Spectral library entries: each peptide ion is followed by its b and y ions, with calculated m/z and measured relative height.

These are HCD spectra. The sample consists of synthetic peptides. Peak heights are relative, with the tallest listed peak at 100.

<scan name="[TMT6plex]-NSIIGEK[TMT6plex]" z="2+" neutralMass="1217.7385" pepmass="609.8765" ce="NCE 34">
<mz_array>344.213 376.276 431.245 505.318 544.329 562.340 657.413 675.424 714.435 788.508 843.477 875.540</mz_array>
<intensity_array>53 62 61 13 84 100 55 75 11 19 20 30</intensity_array>
<ion>"b1" "y1" "b2" "y2" "b3" "y3" "b4" "y4" "b5" "y5" "b6" "y6"</ion>
</scan>

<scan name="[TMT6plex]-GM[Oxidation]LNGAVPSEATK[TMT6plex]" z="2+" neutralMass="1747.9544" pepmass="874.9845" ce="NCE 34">
<mz_array>287.192 376.276 434.227 477.323 547.311 548.361 661.354 677.403 718.376 764.435 789.413 861.488 888.481 960.556 1031.593 1088.615 1202.658</mz_array>
<intensity_array>8 22 8 15 2 20 5 5 2 5 18 100 22 12 2 8 5</intensity_array>
<ion>"b1" "y1" "b2" "y2" "b3" "y3" "b4" "y4" "b5" "y5" "b6" "y6" "b7" "y7" "y8" "y9" "y10"</ion>
</scan>

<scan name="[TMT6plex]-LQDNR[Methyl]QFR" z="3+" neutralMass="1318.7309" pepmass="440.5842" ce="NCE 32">
<mz_array>175.119 322.187 343.254 367.706 435.753 450.246 471.313 489.249 499.783 573.317 586.340 700.383</mz_array>
<intensity_array>6 2 5 100 2 4 5 2 2 2 42 1</intensity_array>
<ion>"y1" "y2" "b1" "y5(2+)" "b5(2+)" "y3" "b2" "y7(2+)" "b6(2+)" "b7(2+)" "b3" "b4"</ion>
</scan>

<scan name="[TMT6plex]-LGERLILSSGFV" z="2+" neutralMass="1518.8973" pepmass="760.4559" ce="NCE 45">
<mz_array>118.086 265.155 343.254 400.276 456.297 512.839 529.318 556.355 599.871 628.382 685.419 798.503 911.588 991.594 1024.672 1177.658 1255.757</mz_array>
<intensity_array>30 80 83 53 33 33 100 40 37 60 37 13 17 30 13 27 13</intensity_array>
<ion>"y1" "y2" "b1" "b2" "b6(2+)" "b7(2+)" "b3" "b8(2+)" "b9(2+)" "b10(2+)" "b4" "b5" "b6" "y9" "b7" "y11" "b10"</ion>
</scan>

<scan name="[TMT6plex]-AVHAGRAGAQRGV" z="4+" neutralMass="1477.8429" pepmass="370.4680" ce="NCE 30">
<mz_array>175.108 269.171 274.503 301.207 304.690 360.532 383.554 393.555 400.276 436.246 459.267 471.765 510.799 530.305 537.335 540.294 574.828 587.326 589.829 658.363</mz_array>
<intensity_array>3 14 1 33 1 19 2 1 63 23 4 100 2 3 3 12 2 5 2 6</intensity_array>
<ion>"y2" "b3(2+)" "b6(3+)" "b1" "b4(2+)" "y11(3+)" "b10(3+)" "y12(3+)" "b2" "y9(2+)" "y4" "y10(2+)" "b9(2+)" "y5" "b3" "y11(2+)" "b10(2+)" "y6" "y12(2+)" "y7"</ion>
</scan>

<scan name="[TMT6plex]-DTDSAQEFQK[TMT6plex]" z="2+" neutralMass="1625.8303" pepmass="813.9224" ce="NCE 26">
<mz_array>345.197 376.276 446.245 504.334 561.272 648.304 651.403 719.341 780.445 847.399 908.504 976.442 979.541 1066.573 1123.510 1181.600 1251.569 1282.648</mz_array>
<intensity_array>25 35 11 19 100 14 32 15 16 16 15 33 10 80 15 11 19 23</intensity_array>
<ion>"b1" "y1" "b2" "y2" "b3" "b4" "y3" "b5" "y4" "b6" "y5" "b7" "y6" "y7" "b8" "y8" "b9" "y9"</ion>
</scan>

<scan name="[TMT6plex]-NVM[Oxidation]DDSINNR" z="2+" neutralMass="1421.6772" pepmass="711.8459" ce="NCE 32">
<mz_array>175.119 344.213 443.282 603.321 705.344 718.348 820.371 833.375 907.403 1020.487</mz_array>
<intensity_array>20 27 27 100 27 47 33 7 13 7</intensity_array>
<ion>"y1" "b1" "b2" "y5" "b4" "y6" "b5" "y7" "b6" "b7"</ion>
</scan>

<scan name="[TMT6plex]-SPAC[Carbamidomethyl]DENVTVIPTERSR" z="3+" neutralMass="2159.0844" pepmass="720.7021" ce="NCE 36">
<mz_array>175.119 209.630 262.151 317.202 373.201 418.252 429.743 479.277 485.292 529.801 579.336 636.357 645.323 648.342 700.878 745.395 758.392 760.350 838.407 858.479 873.926 889.392 922.452 949.978 957.548 993.494 1003.435 1058.595 1102.504 1157.664 1203.551 1271.707 1302.620 1415.704</mz_array>
<intensity_array>12 19 8 42 35 8 15 6 35 15 6 17 38 4 42 100 4 62 4 29 4 52 40 4 19 8 88 27 15 4 19 2 10 4</intensity_array>
<ion>"y1" "y3(2+)" "y2" "b1" "y6(2+)" "y3" "y7(2+)" "y8(2+)" "b3" "y9(2+)" "y10(2+)" "y11(2+)" "b4" "y5" "y12(2+)" "y6" "y13(2+)" "b5" "y14(2+)" "y7" "y15(2+)" "b6" "y16(2+)" "b15(2+)" "y8" "b16(2+)" "b7" "y9" "b8" "y10" "b9" "y11" "b10" "b11"</ion>
</scan>

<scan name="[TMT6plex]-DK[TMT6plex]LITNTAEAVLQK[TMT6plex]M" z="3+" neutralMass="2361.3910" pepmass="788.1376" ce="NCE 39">
<mz_array>150.058 345.197 351.731 374.733 408.273 464.815 507.316 515.339 572.361 622.884 635.375 658.403 702.455 722.924 748.459 758.443 807.977 815.539 847.527 864.519 918.564 928.623 1009.608 1047.607 1118.644 1143.714 1219.692 1244.761 1315.799 1333.735 1434.782 1444.841 1515.878</mz_array>
<intensity_array>2 25 22 1 58 61 59 40 78 76 58 58 10 100 61 59 8 13 22 1 19 10 2 13 7 6 3 3 2 2 3 3 2</intensity_array>
<ion>"y1" "b1" "b2(2+)" "y4(2+)" "b3(2+)" "b4(2+)" "y2" "b5(2+)" "b6(2+)" "b7(2+)" "y3" "b8(2+)" "b2" "b9(2+)" "y4" "b10(2+)" "b11(2+)" "b3" "y5" "b12(2+)" "y6" "b4" "y14(2+)" "y7" "y8" "b6" "y9" "b7" "b8" "y10" "y11" "b9" "b10"</ion>
</scan>

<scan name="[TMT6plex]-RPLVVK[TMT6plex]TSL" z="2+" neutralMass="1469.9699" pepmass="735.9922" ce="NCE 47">
<mz_array>219.134 386.271 483.324 576.405 596.408 677.440 695.477 776.508 794.545 875.576 988.660 1085.713</mz_array>
<intensity_array>3 100 3 4 8 28 6 14 10 9 3 11</intensity_array>
<ion>"y2" "b1" "b2" "b6(2+)" "b3" "y4" "b4" "y5" "b5" "y6" "y7" "y8"</ion>
</scan>